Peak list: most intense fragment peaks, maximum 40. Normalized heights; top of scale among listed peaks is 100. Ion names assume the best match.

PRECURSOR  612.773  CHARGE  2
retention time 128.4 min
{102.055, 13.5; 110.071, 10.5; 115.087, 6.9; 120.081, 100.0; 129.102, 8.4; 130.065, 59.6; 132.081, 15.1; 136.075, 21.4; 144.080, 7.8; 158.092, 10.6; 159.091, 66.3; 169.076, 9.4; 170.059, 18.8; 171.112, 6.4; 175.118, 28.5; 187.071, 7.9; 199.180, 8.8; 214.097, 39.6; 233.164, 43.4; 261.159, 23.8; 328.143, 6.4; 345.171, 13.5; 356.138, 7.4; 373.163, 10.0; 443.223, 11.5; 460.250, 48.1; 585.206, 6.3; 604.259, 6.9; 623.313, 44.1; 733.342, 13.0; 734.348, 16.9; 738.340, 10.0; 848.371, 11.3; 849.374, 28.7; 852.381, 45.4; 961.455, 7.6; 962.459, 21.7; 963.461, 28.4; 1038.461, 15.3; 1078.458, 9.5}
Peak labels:
ion	m/z
Y immonium	136.08
y_1-NH3+	158.09
W immonium	159.09
y_1+	175.12
a_2+	345.17
b_2+	373.16
y_4-NH3+	443.22
y_4+	460.25
b_4-NH3+	585.21
precursor-NH3++	604.26
y_5+	623.31
y_6+	738.34
y_7+	852.38
y_8+	1038.46
Potential peptides: {"WWNDYPTSR": 0.99}
Modified residues: none
Chemical formula: C57H73N15O16
Calculated mass: 1223.5360 Da
Bond coverage: 6 of 8
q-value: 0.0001
Source protein: Bm2798 (Bm2798, A0A0J9Y6K8)
Order taken from the database: P6-S8

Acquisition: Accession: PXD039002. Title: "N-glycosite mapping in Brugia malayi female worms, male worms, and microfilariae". The sample was taken from Brugia malayi. The sample: material: whole worms; time: adult male; treatment: PNGase F deglycosylation in 18O water; extract: total tryptic peptides (no enrichment). Peptides were produced with trypsin as the protease. Data were collected on Q Exactive.